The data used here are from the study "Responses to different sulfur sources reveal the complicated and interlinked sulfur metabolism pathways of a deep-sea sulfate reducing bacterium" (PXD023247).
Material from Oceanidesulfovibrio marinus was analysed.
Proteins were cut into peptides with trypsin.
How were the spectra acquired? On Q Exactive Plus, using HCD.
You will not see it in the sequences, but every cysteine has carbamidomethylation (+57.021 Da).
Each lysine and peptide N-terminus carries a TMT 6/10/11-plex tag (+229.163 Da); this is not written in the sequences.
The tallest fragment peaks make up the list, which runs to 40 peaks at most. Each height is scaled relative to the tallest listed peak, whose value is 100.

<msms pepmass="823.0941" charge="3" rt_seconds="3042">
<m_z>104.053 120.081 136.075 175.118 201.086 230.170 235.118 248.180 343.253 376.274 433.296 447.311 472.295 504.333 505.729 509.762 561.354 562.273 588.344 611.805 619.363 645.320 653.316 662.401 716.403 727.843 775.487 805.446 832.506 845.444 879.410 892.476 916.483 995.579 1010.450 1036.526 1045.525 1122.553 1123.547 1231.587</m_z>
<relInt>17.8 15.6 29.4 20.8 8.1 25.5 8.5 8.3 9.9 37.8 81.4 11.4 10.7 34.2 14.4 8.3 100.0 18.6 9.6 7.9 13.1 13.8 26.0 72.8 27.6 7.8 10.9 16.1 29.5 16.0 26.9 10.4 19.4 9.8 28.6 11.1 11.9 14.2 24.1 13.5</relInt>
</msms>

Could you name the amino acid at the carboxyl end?
It is lysine (K).

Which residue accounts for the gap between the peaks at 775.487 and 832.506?
Measured gap 57.019 versus residue mass 57.021: a match to glycine (G).

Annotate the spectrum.
y1 376.274 | y2 433.296 | y3 504.333 | y4 561.354 | y5 662.401 | y6 775.487 | y7 832.506 | b1 343.253 | b2 472.295 | b3 619.363 | b4 805.446 | b5 892.476 | b7 1036.526 | imm. M 104.053 | imm. F 120.081 | imm. Y 136.075 | cleaved tag 230.170

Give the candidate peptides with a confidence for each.
1. LEFWSSGSTTM[+15.9949]YGLTGAGK [99%]